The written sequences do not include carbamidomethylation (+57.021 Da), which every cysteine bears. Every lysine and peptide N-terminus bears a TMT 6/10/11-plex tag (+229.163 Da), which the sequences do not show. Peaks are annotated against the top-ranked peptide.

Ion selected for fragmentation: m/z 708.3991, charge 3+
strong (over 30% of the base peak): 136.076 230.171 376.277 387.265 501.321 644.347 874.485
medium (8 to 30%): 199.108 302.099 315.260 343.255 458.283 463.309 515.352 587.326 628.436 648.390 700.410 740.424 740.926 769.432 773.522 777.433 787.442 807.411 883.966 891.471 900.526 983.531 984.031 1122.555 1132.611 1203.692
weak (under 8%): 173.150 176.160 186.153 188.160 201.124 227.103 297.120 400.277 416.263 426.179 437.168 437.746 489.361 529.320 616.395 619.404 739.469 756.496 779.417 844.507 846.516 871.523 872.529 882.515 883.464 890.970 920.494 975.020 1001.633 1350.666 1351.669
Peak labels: y1 = 376.277, y4 = 773.522, y4++ = 387.265, y6 = 1001.633, y6++ = 501.321, y8 = 1203.692, y10++ = 740.424, y13++ = 890.970, b1 = 343.255, b2 = 400.277, b3 = 529.320, b4 = 644.347, b5 = 807.411, b6 = 920.494, b8 = 1122.555, b10 = 1350.666, y2-NH3 = 515.352, y3-NH3 = 628.436, y4-NH3 = 756.496, y5-NH3 = 871.523, a1 = 315.260, a5 = 779.417, internal-IS = 201.124, internal-GED = 302.099, imm(Y) = 136.076, tag ion = 230.171, y10++ isotope = 740.926, y13++ isotope = 891.471, b10 isotope = 1351.669
Suggested sequence: IGEDYISDLDQLRK
How sure: confident
Modified residues: only the fixed ones | Calculated mass: 2122.1676 Da | Precursor error: +3.7 ppm | Matched intensity: 60% | Cleavages seen: 9 of 13 | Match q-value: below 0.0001 | From protein: Glycogen phosphorylase, muscle form (Pygm, Q9WUB3) | Protein positions: 508-521 | Residues the ladder does not order: S7-D8, L9-D10, Q11-R13
Probably co-isolated: IDELSLYSVPEGQSK/3 at m/z 708.39, with b2 = 458.283, y2 = 463.309, b3 = 587.326, y4 = 648.390, b4 = 700.410, y5 = 777.433, b5 = 787.442, y6 = 874.485, b6 = 900.526

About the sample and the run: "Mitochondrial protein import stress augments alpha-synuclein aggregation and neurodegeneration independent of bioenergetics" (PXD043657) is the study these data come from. Species: Mus musculus. Recorded for this sample: material: spinal cord, Triton X-100 insoluble fraction; extract: 0.5% Triton X-100 insoluble fraction. The digest was prepared with trypsin. For these measurements the instrument was Orbitrap Fusion Lumos.